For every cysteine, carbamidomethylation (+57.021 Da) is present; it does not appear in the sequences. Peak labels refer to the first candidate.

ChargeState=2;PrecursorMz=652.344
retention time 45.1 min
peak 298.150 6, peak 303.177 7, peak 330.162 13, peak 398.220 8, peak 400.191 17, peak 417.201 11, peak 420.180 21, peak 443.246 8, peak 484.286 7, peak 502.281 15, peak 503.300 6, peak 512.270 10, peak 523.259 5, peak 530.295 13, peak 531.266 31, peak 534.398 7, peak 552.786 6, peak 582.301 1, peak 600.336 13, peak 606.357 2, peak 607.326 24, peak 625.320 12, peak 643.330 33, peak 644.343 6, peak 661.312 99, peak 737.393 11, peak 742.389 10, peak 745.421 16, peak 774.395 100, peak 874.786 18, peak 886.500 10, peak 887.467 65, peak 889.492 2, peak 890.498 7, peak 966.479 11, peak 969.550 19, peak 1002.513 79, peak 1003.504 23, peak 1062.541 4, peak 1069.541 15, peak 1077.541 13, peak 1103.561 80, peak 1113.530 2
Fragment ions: {"417.201": "b4", "443.246": "internal LTDI", "512.270": "b5-H2O", "643.330": "parent-H2O(2+)", "661.312": "y5", "774.395": "y6", "887.467": "y7", "1002.513": "y8", "1103.561": "y9"}
Likeliest peptide: SLTDILEIDER [99%]
Cleavages seen: 5 of 10
Residues whose order the peaks leave open: S1-L2, E7-R11

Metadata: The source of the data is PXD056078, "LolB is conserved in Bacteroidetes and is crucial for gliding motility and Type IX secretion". The sample was prepared from Flavobacterium johnsoniae. The digestion used trypsin. The mass spectrometer was timsTOF Pro.